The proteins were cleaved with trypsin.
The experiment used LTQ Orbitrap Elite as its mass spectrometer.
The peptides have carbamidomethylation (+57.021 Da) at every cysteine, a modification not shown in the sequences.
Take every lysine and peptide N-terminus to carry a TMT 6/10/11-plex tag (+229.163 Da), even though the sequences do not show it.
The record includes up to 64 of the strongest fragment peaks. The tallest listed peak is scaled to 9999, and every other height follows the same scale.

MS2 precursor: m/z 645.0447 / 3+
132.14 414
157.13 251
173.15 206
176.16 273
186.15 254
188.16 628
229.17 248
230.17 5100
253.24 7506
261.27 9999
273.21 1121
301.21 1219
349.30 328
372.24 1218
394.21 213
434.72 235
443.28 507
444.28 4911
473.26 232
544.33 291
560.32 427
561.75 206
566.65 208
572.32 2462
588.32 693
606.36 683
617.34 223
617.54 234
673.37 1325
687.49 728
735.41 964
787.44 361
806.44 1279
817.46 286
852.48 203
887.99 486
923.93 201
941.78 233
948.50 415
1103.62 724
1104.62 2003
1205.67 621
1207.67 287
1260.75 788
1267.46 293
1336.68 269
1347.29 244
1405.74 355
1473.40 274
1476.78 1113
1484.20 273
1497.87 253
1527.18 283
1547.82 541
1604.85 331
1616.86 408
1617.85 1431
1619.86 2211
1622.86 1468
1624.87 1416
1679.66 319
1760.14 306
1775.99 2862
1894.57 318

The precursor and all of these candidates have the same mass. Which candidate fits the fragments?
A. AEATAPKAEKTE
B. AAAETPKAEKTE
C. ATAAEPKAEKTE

Select B (AAAETPKAEKTE). For the b and y ions, the match counts are 6 for A, 9 for B and 7 for C.

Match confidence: very strong
Interpreted peaks:
mz,ion
606.36,y3
735.41,y4
806.44,y5
1260.75,y7
301.21,b1
372.24,b2
443.28,b3
572.32,b4
673.37,b5
273.21,a1
544.33,a4
230.17,whole tag